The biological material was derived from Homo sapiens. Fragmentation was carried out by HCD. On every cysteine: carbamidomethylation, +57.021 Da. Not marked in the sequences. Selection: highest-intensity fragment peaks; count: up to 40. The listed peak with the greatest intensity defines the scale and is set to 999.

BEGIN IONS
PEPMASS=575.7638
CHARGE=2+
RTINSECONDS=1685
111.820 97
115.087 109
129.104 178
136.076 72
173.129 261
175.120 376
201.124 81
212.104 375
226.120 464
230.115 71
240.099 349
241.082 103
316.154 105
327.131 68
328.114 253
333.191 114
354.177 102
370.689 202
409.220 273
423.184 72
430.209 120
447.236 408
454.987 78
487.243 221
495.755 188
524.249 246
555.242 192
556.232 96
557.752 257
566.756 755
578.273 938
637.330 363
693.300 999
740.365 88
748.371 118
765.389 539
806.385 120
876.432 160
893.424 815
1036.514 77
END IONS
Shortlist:
1. QESLDMNSAR, probability 99%
Mods: none | Chemical formula: C44H75N15O19S | Calculated monoisotopic mass: 1149.5084 Da | Error: +4.0 ppm | Matched intensity: 59% | Backbone bonds with an ion: 7 of 9 | From protein: Cytochrome P450 2C18 (CYP2C18, P33260) | Protein's organism: Homo sapiens | Measured neutral mass: 1149.513 Da
Ions assigned: 175.120 -> y1, 333.191 -> y3, 447.236 -> y4, 578.273 -> y5, 693.300 -> y6, 806.385 -> y7, 893.424 -> y8, 430.209 -> y4-NH3, 240.099 -> b2-H2O, 241.082 -> b2-NH3, 327.131 -> b3-H2O, 328.114 -> b3-NH3, 555.242 -> b5-H2O, 556.232 -> b5-NH3, 230.115 -> a2, 566.756 -> prec-H2O 2+, 173.129 -> int. SL-CO, 201.124 -> int. SL, 316.154 -> int. SLD